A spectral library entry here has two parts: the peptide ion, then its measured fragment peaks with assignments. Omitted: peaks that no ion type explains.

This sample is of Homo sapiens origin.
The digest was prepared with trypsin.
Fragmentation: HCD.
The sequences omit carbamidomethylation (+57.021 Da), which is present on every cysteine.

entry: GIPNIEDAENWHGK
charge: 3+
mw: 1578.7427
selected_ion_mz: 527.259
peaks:
  110.072,0.013 imm. H
  129.103,0.012 y1-18
  143.119,0.520 a2
  159.093,0.015 imm. W
  171.114,0.130 b2
  184.109,0.016 int. PN-28
  200.140,0.022 int. NI-28
  204.135,0.052 y2
  212.104,0.163 int. PN
  228.136,0.021 int. NI
  321.163,0.029 y5(2+)
  325.190,0.053 int. IPN
  341.196,0.053 y3
  421.203,0.069 y7(2+)
  454.232,0.040 int. PNIE
  470.556,1.000 y12(3+)
  478.715,0.017 y8(2+)
  534.236,0.019 y9-18(2+)
  543.241,0.028 y9(2+)
  569.261,0.085 int. PNIED
  599.782,0.067 y10(2+)
  624.287,0.014 y5-17
  640.294,0.025 int. PNIEDA
  641.317,0.059 y5
  648.289,0.013 y11-17(2+)
  656.804,0.080 y11(2+)
  696.325,0.035 y12-18(2+)
  696.819,0.052 y12-17(2+)
  705.330,0.687 y12(2+)
  770.358,0.025 y6
  841.398,0.040 y7
  956.430,0.045 y8
  1067.462,0.011 y9-18
  1085.473,0.061 y9
  1198.564,0.027 y10
$$$$
Estimated confidence: very strong, 99%